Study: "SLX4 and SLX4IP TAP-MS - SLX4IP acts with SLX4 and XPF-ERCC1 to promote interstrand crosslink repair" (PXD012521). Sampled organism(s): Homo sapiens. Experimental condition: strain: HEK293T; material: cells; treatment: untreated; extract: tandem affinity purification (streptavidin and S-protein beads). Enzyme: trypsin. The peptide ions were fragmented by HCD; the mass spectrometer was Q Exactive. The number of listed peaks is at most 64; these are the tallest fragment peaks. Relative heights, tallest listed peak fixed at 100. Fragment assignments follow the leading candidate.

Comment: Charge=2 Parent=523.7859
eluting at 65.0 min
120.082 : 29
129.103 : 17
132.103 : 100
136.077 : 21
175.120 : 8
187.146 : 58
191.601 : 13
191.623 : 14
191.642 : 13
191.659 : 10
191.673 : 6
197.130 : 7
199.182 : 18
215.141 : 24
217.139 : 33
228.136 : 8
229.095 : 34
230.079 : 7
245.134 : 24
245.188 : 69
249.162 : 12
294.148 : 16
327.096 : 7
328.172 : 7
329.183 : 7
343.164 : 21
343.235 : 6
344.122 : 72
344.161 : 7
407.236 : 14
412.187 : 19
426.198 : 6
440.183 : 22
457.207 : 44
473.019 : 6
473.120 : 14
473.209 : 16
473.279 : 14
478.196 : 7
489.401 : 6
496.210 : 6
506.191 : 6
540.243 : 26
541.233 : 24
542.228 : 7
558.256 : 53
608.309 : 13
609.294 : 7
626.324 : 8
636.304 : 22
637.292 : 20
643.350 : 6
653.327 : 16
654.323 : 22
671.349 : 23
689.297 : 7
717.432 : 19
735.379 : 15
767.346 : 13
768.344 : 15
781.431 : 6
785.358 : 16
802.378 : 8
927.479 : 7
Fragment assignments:
m/z 132.103: y1
m/z 245.188: y2
m/z 215.141: b2
m/z 329.183: b3
m/z 558.256: b5
m/z 671.349: b6
m/z 802.378: b7
m/z 197.130: b2-H2O
m/z 426.198: b4-NH3
m/z 540.243: b5-H2O
m/z 541.233: b5-NH3
m/z 653.327: b6-H2O
m/z 654.323: b6-NH3
m/z 785.358: b7-NH3
m/z 187.146: a2
m/z 643.350: a6
m/z 343.164: int(NDI)
m/z 344.122: int(NND)
m/z 457.207: int(LNND)
Candidates, best first: {"TLNNDIMLI": "99%"}
Mods: none | Molecular formula: C45H79N11O15S | Theoretical neutral mass: 1045.5478 Da | Precursor mass error: +9.0 ppm | Matched intensity: 50% | Bonds covered: 6 of 8 | Measured neutral mass: 1045.557 Da | Specificity: one end was not made by the enzyme | Order not shown by the fragments: T1-L2, N4-D5